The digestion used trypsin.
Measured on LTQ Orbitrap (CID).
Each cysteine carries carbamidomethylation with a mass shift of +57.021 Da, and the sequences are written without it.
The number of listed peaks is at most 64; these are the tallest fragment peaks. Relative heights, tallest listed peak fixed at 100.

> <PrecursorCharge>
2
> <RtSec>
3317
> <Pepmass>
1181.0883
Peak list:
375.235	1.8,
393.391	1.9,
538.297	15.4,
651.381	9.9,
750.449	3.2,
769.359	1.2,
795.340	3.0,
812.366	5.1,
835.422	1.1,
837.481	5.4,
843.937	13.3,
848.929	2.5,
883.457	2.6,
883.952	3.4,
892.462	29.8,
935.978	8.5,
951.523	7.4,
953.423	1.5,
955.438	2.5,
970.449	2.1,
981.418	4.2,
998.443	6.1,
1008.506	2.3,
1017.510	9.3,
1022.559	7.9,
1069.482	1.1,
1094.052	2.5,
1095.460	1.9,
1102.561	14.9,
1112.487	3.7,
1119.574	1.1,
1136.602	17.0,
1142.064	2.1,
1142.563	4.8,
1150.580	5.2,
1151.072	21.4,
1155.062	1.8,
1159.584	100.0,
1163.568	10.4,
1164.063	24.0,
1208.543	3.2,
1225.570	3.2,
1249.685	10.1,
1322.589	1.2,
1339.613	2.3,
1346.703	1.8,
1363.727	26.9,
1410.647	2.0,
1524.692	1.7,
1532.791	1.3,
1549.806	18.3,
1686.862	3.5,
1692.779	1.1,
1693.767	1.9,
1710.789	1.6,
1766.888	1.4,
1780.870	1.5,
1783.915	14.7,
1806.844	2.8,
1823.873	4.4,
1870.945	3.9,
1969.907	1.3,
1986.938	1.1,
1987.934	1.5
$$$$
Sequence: [Carbamyl]-NGIYSPHWNLNANSVIYVTR
Match probability: 0.60
Competing matches: another sequence or form, 0.40
Fragment ions: 375.235 y3; 538.297 y4; 651.381 y5; 750.449 y6; 837.481 y7; 951.523 y8; 1022.559 y9; 1136.602 y10; 1249.685 y11; 1363.727 y12; 1549.806 y13; 1686.862 y14; 843.937 y14(2+); 1783.915 y15; 892.462 y15(2+); 1870.945 y16; 935.978 y16(2+); 1017.510 y17(2+); 1102.561 y19(2+); 812.366 b7; 998.443 b8; 1112.487 b9; 1225.570 b10; 1339.613 b11; 1410.647 b12; 1524.692 b13; 1710.789 b15; 1823.873 b16; 1986.938 b17; 1119.574 y10-17; 1346.703 y12-17; 1532.791 y13-17; 835.422 y14-17(2+); 1766.888 y15-17; 883.457 y15-18(2+); 883.952 y15-17(2+); 1008.506 y17-18(2+); 795.340 b7-17; 981.418 b8-17; 1095.460 b9-17; 1208.543 b10-17; 1322.589 b11-17; 1692.779 b15-18; 1693.767 b15-17; 1806.844 b16-17; 1969.907 b17-17; 970.449 a8; 1987.934 b17+i